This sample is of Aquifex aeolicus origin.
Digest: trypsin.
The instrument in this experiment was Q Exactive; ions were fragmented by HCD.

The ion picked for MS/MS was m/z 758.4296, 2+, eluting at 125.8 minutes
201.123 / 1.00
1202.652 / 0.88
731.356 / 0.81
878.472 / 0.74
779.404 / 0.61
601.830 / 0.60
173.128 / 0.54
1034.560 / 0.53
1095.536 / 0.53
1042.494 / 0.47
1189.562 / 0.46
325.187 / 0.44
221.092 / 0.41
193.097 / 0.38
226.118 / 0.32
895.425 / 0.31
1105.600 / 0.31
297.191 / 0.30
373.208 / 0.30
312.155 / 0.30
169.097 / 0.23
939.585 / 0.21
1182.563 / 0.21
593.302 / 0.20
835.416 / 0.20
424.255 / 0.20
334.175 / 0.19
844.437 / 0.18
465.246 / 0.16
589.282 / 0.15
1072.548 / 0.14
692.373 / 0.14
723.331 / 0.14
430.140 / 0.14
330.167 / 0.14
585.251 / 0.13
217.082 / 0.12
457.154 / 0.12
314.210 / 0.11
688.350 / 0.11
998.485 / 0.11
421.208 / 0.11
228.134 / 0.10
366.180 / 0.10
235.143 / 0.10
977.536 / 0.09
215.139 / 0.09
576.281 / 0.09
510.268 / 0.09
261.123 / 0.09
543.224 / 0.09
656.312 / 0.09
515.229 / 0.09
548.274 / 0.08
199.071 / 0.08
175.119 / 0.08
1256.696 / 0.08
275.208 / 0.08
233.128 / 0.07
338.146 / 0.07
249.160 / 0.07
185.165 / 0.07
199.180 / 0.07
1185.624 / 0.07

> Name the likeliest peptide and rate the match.
SLLPAGVVSVQGNFK
How sure: 0.99
Not ruled out: none

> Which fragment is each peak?
b2 at 201.123; y12 at 1202.652; y8 at 878.472; y7 at 779.404; y12(2+) at 601.830; a2 at 173.128; y10 at 1034.560; int PAGV at 325.187; int PAG at 226.118; y11 at 1105.600; y5 at 593.302; int PAGVV at 424.255; y4 at 465.246; y6 at 692.373; b3 at 314.210; int AGV at 228.134; y9 at 977.536; y5-17 at 576.281; y12-17 at 1185.624